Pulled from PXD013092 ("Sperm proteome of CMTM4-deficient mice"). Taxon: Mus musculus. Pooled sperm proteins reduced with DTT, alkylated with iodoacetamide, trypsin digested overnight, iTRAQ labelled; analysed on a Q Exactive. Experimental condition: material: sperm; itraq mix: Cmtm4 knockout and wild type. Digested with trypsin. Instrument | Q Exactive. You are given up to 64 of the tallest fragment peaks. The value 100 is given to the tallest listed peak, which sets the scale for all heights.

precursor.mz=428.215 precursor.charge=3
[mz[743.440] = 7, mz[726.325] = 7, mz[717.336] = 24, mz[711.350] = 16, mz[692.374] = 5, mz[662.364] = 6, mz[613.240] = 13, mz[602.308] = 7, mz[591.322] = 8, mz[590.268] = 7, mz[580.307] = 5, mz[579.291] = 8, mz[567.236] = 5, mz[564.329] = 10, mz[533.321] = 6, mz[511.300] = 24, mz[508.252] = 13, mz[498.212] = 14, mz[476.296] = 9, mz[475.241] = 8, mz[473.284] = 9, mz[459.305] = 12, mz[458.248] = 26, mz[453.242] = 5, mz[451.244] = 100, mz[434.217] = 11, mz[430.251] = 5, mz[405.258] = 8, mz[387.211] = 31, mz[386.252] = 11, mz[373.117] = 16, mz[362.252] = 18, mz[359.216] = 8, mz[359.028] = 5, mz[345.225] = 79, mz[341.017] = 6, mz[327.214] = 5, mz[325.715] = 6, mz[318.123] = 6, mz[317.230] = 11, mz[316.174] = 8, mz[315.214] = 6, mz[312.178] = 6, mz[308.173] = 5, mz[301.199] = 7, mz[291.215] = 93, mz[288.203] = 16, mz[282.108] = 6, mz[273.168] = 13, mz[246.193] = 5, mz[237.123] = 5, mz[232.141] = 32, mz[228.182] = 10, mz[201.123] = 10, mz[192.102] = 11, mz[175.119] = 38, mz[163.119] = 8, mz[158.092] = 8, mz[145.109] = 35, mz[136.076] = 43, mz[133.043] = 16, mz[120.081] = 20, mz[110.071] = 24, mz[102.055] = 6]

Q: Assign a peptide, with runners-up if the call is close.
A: [iTRAQ4plex]-GNAAVLDYC[Carbamidomethyl]R
Est. probability: 99%

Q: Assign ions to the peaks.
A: imm C(cam) (133.043), imm Y (136.076), cleaved tag (145.109), y1-NH3 (158.092), y1 (175.119), b2 (316.174), y2-NH3 (318.123), a3 (359.216), b3 (387.211), a4 (430.251), b4 (458.248), y3 (498.212), y4 (613.240), y5 (726.325)

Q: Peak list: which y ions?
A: y1, y3, y4 and y5.

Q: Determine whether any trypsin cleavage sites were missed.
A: No.